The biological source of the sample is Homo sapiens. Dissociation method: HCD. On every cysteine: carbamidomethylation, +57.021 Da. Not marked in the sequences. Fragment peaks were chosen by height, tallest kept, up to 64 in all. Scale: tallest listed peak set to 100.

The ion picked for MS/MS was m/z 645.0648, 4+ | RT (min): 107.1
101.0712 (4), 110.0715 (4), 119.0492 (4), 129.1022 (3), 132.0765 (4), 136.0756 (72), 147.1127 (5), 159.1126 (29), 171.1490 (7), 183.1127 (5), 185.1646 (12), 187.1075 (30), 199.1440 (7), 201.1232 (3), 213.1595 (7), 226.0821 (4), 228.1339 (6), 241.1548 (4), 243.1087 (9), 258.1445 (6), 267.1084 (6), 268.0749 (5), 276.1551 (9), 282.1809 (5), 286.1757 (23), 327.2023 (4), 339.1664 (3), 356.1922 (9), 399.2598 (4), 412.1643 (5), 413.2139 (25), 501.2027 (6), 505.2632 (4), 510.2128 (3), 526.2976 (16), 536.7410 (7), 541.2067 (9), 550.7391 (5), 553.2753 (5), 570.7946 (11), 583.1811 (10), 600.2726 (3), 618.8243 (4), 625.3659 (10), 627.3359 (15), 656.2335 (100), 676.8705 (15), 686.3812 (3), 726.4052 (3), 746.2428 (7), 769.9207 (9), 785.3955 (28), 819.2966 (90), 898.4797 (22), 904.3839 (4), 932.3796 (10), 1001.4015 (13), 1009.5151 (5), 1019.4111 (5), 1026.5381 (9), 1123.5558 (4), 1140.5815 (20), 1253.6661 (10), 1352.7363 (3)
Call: [Carbamyl]-M[Oxidation]PCAEDYLSVVLNQLCVLHEK (90%)
PTMs: carbamylation on the N-terminus and oxidation on M1 | Elemental formula: C110H177N29O36S3 | Calculated monoisotopic mass: 2576.2073 Da | Precursor error: +8.8 ppm | Explained intensity: 45% | Organism: Homo sapiens | Residues whose order the peaks leave open: M1-L8
Assignments:
147.11: y1
276.16: y2
413.21: y3
526.30: y4
625.37: y5
785.40: y6
898.48: y7
1026.54: y8
1140.58: y9
570.79: y9(2+)
1253.67: y10
627.34: y10(2+)
1352.74: y11
676.87: y11(2+)
726.41: y12(2+)
769.92: y13(2+)
129.10: y1-H2O
258.14: y2-H2O
1009.52: y8-NH3
505.26: y8-NH3(2+)
1123.56: y9-NH3
618.82: y10-NH3(2+)
286.18: int(SVV)
327.20: int(VLN)
356.19: int(LNQ)
399.26: int(LSVV)
101.07: imm Q
110.07: imm H
136.08: imm Y